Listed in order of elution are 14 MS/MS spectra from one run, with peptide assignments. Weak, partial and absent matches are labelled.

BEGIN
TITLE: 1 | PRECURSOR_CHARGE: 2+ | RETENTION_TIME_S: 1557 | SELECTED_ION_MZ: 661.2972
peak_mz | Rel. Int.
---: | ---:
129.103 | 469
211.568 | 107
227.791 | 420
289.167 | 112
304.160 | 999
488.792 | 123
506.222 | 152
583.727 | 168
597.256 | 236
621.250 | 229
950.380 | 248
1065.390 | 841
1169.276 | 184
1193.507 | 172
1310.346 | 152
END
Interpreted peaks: [(304.16, "y2 +ER"), (506.22, "y4 +SD"), (621.25, "y5 +D"), (950.38, "y8 +VDD"), (1065.39, "y9 +D"), (1193.51, "y10 +K"), (597.26, "y10²⁺")]
Sequences that fit:
#1 KKDVDDDSDER [99%]

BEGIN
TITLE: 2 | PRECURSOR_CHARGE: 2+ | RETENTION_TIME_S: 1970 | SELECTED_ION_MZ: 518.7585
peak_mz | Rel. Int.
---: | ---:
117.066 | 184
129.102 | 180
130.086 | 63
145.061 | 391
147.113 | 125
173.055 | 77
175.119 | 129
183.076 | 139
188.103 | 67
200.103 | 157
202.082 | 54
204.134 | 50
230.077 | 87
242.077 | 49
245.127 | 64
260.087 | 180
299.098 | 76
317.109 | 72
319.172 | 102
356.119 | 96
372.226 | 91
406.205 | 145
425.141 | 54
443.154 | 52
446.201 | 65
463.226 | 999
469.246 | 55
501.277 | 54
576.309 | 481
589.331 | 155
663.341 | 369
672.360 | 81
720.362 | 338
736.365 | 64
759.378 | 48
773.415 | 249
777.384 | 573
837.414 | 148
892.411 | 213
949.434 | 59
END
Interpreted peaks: [(147.11, "y1 +K"), (589.33, "y6"), (736.37, "y7 +M[Oxidation]"), (837.41, "y8 +T"), (200.10, "b2 +AQ"), (129.10, "y1-H2O"), (130.09, "y1-NH3"), (773.42, "y8-CH4SO"), (183.08, "b2-NH3")]
Sequences that fit:
#1 AQTM[Oxidation]ANSGIK [90%]
Likely also present: SGDGGSLGSGSR, 2+, precursor 518.74. Ions: b2 145.06, y1 175.12, b3 260.09, b4 317.11, y3 319.17, y4 406.21, y5 463.23, y6 576.31, y7 663.34, y8 720.36, y9 777.38, y10 892.41, y11 949.43

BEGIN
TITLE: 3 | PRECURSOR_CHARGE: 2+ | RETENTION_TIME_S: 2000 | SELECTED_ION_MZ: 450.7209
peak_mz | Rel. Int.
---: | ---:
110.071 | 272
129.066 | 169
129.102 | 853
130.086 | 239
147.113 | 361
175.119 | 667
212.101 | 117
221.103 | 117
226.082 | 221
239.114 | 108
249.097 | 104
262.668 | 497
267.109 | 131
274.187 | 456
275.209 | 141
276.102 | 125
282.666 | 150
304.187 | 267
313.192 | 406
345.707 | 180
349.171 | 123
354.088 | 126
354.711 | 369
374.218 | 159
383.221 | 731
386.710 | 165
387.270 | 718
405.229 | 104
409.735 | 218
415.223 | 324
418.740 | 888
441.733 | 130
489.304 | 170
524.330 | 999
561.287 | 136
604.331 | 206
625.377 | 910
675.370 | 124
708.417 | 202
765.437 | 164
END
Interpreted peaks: [(147.11, "y1 +K"), (275.21, "y2 +K"), (489.30, "y4 +DV"), (604.33, "y5 +D"), (675.37, "y6 +A"), (226.08, "b2 +[Gln->pyro-Glu]-QN"), (129.10, "y1-H2O"), (130.09, "y1-NH3")]
Sequences that fit:
#1 [Gln->pyro-Glu]-QNADDVKK [90%]
Likely also present: AGM[Oxidation]THIVR, 2+, precursor 450.74. Ions: b2 129.07, y1 175.12, y2 274.19, b3 276.10, y3 387.27, y4 524.33, y5 625.38

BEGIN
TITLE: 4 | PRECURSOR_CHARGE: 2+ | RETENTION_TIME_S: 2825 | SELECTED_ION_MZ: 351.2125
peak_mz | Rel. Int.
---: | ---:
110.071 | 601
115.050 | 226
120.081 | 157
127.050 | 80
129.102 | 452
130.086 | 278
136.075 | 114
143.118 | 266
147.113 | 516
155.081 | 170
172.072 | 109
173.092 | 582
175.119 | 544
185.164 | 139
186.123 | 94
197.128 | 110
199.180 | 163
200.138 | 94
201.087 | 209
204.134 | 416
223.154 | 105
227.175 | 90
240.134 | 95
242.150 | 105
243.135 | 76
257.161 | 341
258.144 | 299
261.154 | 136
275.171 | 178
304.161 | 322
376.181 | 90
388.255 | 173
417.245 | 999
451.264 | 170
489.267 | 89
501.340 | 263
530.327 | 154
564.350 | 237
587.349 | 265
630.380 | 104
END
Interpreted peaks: [(147.11, "y1 +K"), (242.15, "b3 +VAA"), (129.10, "y1-H2O"), (130.09, "y1-NH3"), (200.14, "y2-H2O"), (143.12, "a2")]
Sequences that fit:
#1 VAALEAK [45%]
#2 ALELGAK [20%]

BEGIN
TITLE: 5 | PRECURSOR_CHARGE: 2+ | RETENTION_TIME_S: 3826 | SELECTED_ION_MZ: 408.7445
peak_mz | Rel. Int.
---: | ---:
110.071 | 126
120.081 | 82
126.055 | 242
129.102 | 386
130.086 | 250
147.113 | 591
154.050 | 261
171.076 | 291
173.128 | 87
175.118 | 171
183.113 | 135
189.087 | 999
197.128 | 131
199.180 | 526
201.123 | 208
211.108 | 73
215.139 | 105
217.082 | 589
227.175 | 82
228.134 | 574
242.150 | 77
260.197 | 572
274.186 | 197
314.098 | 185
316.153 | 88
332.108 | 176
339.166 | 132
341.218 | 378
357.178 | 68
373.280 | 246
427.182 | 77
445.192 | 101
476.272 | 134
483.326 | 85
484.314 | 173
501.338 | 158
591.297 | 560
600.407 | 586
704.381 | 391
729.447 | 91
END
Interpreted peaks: [(147.11, "y1 +K"), (260.20, "y2 +L"), (373.28, "y3 +I"), (501.34, "y4 +Q"), (600.41, "y5 +V"), (729.45, "y6 +E"), (217.08, "b2 +SE"), (316.15, "b3 +V"), (129.10, "y1-H2O"), (130.09, "y1-NH3"), (483.33, "y4-H2O"), (484.31, "y4-NH3"), (427.18, "b4-NH3"), (189.09, "a2"), (199.18, "internal-IL-CO"), (227.18, "internal-IL"), (228.13, "internal-VQ"), (242.15, "internal-QI"), (339.17, "internal-EVQ-H2O"), (341.22, "internal-VQI"), (357.18, "internal-EVQ")]
Sequences that fit:
#1 SEVQILK [85%]
#2 SEVQLLK [15%]

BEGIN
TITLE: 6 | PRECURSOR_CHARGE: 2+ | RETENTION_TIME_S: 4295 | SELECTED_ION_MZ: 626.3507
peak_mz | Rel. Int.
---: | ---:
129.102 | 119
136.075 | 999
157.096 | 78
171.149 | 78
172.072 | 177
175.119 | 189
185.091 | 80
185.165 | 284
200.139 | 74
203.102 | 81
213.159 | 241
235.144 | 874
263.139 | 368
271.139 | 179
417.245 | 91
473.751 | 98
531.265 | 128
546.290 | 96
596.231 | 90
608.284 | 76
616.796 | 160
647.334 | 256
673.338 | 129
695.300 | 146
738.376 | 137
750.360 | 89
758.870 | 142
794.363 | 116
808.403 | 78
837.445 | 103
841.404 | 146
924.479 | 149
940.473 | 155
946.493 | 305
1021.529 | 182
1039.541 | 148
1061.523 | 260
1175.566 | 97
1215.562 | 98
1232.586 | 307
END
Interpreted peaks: [(841.40, "y7"), (940.47, "y8 +V"), (1039.54, "y9 +V"), (213.16, "b2 +LV"), (129.10, "y1-H2O"), (1021.53, "y9-H2O"), (185.17, "a2")]
Sequences that fit:
#1 LVVVDEHDVVK [90%]

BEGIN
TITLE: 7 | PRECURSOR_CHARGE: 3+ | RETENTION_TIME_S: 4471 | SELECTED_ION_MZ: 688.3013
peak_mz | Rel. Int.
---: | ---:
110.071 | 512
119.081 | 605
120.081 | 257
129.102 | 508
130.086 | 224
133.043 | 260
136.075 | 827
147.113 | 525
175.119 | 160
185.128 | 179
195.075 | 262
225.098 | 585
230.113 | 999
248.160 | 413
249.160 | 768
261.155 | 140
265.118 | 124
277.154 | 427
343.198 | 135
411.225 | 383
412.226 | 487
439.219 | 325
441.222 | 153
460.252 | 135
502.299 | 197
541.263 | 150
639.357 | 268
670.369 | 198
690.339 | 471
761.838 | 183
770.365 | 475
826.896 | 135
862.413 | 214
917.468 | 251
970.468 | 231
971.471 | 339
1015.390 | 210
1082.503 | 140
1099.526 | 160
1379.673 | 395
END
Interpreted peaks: [(147.11, "y1 +K"), (261.16, "y2 +N"), (502.30, "y4 +LQ"), (639.36, "y5 +H"), (917.47, "y7 +FM"), (225.10, "b2 +SH"), (1015.39, "b9"), (129.10, "y1-H2O"), (130.09, "y1-NH3"), (110.07, "imm H"), (120.08, "imm F"), (133.04, "imm C(cam)")]
Sequences that fit:
#1 SHNC[Carbamidomethyl]QTSAEMFMHLQNK [90%]

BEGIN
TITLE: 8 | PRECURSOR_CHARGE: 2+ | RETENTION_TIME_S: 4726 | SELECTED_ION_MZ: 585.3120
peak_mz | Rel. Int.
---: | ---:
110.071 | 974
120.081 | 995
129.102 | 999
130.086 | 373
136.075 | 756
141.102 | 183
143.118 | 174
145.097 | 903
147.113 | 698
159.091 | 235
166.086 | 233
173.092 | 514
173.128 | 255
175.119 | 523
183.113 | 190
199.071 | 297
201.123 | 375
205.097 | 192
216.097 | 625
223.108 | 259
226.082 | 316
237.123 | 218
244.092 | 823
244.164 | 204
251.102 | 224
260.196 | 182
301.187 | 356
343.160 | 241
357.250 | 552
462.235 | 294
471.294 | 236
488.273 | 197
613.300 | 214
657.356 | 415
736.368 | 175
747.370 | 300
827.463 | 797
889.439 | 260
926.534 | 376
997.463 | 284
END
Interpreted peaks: [(147.11, "y1 +K"), (260.20, "y2 +L"), (357.25, "y3 +P"), (471.29, "y4 +N"), (657.36, "y6 +AD"), (827.46, "y8 +GL"), (926.53, "y9 +V"), (244.09, "b2 +NE"), (343.16, "b3 +V"), (129.10, "y1-H2O"), (130.09, "y1-NH3"), (226.08, "b2-H2O"), (216.10, "a2")]
Sequences that fit:
#1 NEVGLADNPLK [99%]

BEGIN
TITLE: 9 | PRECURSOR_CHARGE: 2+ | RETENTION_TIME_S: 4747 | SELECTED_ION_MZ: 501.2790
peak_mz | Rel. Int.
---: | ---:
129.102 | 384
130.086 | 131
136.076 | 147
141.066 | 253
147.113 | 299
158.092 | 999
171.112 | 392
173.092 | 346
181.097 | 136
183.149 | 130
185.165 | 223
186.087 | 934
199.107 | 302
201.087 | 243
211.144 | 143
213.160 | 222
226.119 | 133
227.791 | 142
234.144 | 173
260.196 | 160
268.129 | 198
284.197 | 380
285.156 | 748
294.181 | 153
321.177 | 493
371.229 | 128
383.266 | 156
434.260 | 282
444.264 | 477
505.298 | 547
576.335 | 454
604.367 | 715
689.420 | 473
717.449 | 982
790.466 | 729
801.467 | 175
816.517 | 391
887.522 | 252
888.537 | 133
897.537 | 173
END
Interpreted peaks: [(147.11, "y1 +K"), (260.20, "y2 +L"), (801.47, "y7"), (201.09, "b2 +AE"), (129.10, "y1-H2O"), (130.09, "y1-NH3"), (173.09, "a2")]
Sequences that fit:
#1 AEEAVELLK [90%]
Likely also present: NAVIVALSSK, 2+, precursor 501.30. Ions: b2 186.09, y2 234.14, b3 285.16, y3 321.18, y4 434.26, y5 505.30, y6 604.37, y7 717.45, y8 816.52

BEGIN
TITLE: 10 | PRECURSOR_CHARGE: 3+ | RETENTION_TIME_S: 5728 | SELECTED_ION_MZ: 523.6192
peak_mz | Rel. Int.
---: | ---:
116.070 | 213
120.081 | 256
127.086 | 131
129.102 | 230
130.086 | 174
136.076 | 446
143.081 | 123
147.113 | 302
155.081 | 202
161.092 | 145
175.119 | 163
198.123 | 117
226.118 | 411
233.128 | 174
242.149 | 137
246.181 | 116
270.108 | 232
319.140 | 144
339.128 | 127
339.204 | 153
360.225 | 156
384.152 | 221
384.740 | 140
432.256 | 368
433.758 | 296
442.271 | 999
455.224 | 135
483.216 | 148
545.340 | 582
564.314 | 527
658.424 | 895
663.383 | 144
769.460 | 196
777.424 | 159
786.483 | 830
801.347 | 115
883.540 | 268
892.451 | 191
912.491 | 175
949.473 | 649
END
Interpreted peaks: [(147.11, "y1 +K"), (912.49, "y8"), (129.10, "y1-H2O"), (130.09, "y1-NH3"), (233.13, "y4-NH3²⁺"), (564.31, "y5-NH3"), (161.09, "a2"), (120.08, "imm F")]
Sequences that fit:
#1 STGALLNPFSVHTPK [60%]
Likely also present: YPQLLSGIR, 2+, precursor 523.80. Ions: y1 175.12, y4 432.26, y5 545.34, y6 658.42, y7 786.48, y8 883.54

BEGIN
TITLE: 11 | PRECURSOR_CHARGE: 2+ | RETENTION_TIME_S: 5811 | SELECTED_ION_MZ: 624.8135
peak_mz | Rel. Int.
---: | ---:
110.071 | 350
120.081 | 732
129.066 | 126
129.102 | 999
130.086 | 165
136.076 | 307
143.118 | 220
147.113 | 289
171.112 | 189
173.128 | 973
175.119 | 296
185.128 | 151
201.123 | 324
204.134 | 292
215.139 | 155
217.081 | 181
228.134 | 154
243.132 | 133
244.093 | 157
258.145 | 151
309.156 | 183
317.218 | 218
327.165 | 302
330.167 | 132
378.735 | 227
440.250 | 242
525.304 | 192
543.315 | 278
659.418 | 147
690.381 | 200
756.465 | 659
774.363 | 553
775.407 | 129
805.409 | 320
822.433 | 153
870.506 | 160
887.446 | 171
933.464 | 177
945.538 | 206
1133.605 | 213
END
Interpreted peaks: [(147.11, "y1 +K"), (130.09, "y1-NH3"), (129.10, "a2")]
Sequences that fit:
#1 GVDLEMLTENK [60%]
Likely also present: KEALTFDQANPTQILGK, 3+, precursor 625.34. Ions: y2 204.13, b2 258.15, y3 317.22, b5 543.32, b6 690.38, y7 756.47, b7 805.41, y8 870.51, b8 933.46

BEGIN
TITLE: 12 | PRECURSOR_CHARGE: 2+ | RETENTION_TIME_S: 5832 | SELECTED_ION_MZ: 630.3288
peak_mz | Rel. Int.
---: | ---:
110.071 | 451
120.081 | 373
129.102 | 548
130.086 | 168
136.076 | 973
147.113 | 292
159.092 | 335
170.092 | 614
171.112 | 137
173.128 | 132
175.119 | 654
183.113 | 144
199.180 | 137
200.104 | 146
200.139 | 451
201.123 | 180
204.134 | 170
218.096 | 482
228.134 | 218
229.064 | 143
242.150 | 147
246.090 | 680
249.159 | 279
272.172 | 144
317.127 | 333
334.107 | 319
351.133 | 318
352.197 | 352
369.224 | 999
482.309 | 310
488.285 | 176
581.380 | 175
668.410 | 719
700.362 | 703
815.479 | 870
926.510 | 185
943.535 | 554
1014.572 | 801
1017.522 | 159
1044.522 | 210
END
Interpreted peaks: [(175.12, "y1 +R"), (272.17, "y2 +P"), (369.22, "y3 +P"), (482.31, "y4 +L"), (581.38, "y5 +V"), (668.41, "y6 +S"), (815.48, "y7 +F"), (943.54, "y8 +Q"), (1014.57, "y9 +A"), (246.09, "b2 +NM"), (317.13, "b3 +A"), (352.20, "y3-NH3"), (926.51, "y8-NH3"), (229.06, "b2-NH3"), (218.10, "a2"), (200.10, "internal-AQ"), (120.08, "imm F")]
Sequences that fit:
#1 NMAQFSVLPPR [99%]

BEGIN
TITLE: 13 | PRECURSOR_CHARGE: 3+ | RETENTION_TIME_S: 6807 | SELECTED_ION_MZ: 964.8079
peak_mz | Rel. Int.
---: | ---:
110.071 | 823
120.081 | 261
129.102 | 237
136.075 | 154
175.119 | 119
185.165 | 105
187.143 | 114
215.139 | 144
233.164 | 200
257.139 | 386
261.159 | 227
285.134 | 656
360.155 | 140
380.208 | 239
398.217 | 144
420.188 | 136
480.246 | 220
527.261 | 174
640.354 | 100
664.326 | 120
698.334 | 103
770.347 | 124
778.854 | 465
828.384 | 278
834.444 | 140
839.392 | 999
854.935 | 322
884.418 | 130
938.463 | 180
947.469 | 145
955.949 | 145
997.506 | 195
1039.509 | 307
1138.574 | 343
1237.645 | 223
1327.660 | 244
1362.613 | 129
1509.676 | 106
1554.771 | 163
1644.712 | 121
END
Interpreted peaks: [(480.25, "y4"), (839.39, "y7 +PFD"), (938.46, "y8 +V"), (1039.51, "y9 +T"), (1138.57, "y10 +V"), (1237.65, "y11 +V"), (698.33, "b6"), (884.42, "b8 +SV"), (997.51, "b9 +L"), (664.33, "b13²⁺"), (778.85, "b15²⁺ +ND"), (828.38, "b16²⁺ +V"), (129.10, "y1-H2O"), (770.35, "b15-NH3²⁺"), (360.16, "internal-PFD"), (110.07, "imm H"), (120.08, "imm F")]
Sequences that fit:
#1 MKETAHSVLGSDANDVVVTVPFDFGEK [90%]

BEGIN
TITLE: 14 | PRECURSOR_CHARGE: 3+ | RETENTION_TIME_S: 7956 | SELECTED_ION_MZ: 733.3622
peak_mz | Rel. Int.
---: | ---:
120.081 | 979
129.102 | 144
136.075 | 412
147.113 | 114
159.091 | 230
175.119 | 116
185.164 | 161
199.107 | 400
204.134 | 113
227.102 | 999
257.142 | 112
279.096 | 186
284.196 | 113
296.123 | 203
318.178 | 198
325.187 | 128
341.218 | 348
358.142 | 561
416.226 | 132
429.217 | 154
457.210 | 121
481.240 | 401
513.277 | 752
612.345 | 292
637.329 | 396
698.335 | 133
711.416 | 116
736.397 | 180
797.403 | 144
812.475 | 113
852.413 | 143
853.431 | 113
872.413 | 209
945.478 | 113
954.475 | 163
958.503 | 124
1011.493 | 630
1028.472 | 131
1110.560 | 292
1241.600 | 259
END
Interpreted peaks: [(147.11, "y1 +K"), (341.22, "y3 +PP"), (872.41, "y8"), (797.40, "y14²⁺"), (129.10, "y1-H2O"), (325.19, "b3-H2O"), (120.08, "imm F")]
Sequences that fit:
#1 TQLFDTLVNFFPDSMTPPK [60%]

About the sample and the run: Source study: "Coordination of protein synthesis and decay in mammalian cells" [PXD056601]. Source species: Mus musculus. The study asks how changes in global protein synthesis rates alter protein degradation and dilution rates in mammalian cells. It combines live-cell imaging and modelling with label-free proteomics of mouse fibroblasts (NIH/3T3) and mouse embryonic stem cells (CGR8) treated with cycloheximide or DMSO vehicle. Proteins were subjected to digestion with trypsin. Run on Orbitrap Exploris 480, fragmented with HCD.